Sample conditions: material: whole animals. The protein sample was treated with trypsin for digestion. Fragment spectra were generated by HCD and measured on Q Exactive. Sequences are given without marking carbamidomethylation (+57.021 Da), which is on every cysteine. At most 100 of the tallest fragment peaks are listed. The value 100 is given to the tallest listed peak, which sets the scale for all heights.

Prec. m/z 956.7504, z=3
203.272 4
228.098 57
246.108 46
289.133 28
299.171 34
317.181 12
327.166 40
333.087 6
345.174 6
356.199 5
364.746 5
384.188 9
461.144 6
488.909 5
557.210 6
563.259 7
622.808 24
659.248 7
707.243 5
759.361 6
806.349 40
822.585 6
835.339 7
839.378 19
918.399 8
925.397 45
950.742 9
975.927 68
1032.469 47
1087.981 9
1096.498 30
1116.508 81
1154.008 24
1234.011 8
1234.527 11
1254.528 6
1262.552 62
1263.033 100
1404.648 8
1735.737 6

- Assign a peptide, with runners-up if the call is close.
  TGSVGCDQITGDCLCKPNVGGELCDR
Estimated confidence: 99%
Alternative assignments: none

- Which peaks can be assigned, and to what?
  y4 563.259, y7 806.349, y10 1116.508, y11(2+) 622.808, y12 1404.648, y13(2+) 759.361, y14(2+) 839.378, y17(2+) 975.927, y18(2+) 1032.469, y19(2+) 1096.498, y20(2+) 1154.008, y21(2+) 1234.011, y22(2+) 1262.552, b3 246.108, b4 345.174, b9 918.399, b17(2+) 925.397, y19-NH3(2+) 1087.981, b3-H2O 228.098, b4-H2O 327.166, b5-H2O 384.188, b7-H2O 659.248, a4 317.181, precursor-H2O(3+) 950.742, int(CK) 289.133, int(GCD) 333.087, int(GCDQ) 461.144

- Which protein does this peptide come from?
  Uncharacterized protein (TRIADDRAFT_21436, B3RNB7, Trichoplax adhaerens), residues 821 to 846.

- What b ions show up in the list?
  b3, b4, b9 and b17.